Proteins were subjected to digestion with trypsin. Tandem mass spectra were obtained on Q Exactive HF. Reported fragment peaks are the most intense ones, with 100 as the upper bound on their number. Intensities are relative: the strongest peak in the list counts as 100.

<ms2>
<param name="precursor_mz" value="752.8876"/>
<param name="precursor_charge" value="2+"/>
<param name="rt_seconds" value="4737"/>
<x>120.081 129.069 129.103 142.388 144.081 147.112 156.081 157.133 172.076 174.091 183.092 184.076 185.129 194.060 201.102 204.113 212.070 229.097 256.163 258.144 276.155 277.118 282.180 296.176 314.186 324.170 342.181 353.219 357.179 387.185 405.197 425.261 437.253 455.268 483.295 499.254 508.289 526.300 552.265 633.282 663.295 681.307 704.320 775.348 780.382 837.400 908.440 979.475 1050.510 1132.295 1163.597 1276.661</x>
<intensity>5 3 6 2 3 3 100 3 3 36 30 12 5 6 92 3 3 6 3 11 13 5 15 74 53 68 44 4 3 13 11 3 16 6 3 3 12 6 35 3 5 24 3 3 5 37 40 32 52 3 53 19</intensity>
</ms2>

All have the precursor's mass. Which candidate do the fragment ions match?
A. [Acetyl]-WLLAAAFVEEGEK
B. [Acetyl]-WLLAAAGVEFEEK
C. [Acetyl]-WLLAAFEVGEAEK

B. Counting the matched b and y ions gives 12 for A, 16 for B and 11 for C.

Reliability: 0.85
Assignments:
147.11: y(1)
276.16: y(2)
405.20: y(3)
552.27: y(4)
681.31: y(5)
780.38: y(6)
837.40: y(7)
908.44: y(8)
979.48: y(9)
1050.51: y(10)
1163.60: y(11)
1276.66: y(12)
229.10: b(1)
342.18: b(2)
455.27: b(3)
526.30: b(4)
129.10: y(1)-H2O
258.14: y(2)-H2O
387.19: y(3)-H2O
663.30: y(5)-H2O
324.17: b(2)-H2O
437.25: b(3)-H2O
508.29: b(4)-H2O
201.10: a(1)
314.19: a(2)
157.13: internal LA-CO
185.13: internal LA
256.16: internal LAA
277.12: internal EF
357.18: internal AGVE
120.08: imm F